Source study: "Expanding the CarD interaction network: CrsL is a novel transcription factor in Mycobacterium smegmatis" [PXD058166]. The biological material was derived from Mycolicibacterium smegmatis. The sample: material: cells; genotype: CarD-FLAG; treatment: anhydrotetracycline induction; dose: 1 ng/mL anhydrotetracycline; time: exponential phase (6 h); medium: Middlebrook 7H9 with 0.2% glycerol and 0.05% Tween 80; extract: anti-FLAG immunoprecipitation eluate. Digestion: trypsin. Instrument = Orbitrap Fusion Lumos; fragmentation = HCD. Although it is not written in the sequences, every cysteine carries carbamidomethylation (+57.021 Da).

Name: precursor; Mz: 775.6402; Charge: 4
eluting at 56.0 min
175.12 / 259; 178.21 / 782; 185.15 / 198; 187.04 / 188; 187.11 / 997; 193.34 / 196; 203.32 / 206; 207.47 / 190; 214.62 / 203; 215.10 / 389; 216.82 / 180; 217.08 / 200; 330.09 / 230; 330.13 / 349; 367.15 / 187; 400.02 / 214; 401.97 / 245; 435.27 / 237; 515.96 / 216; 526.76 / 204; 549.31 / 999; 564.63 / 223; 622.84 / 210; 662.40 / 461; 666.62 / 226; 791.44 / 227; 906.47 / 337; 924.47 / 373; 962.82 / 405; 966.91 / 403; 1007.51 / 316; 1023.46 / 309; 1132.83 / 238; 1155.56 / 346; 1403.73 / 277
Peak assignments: 549.31 y(4); 187.11 a(2); 662.40 y(5); 215.10 b(2); 330.13 b(3); 906.47 y(7); 1007.51 y(8); 175.12 y(1); 435.27 y(3); 791.44 y(6); 217.08 int(DT)
Suggested sequence: DVDAAYM(ox)NKVELQAKADTLTDEINFLR, strong, 90%
Mods: oxidation on M7; Error: +2.8 ppm; Cleavages seen: 9 of 26; Order not shown by the fragments: D1-V2, A4-L19, F25-L26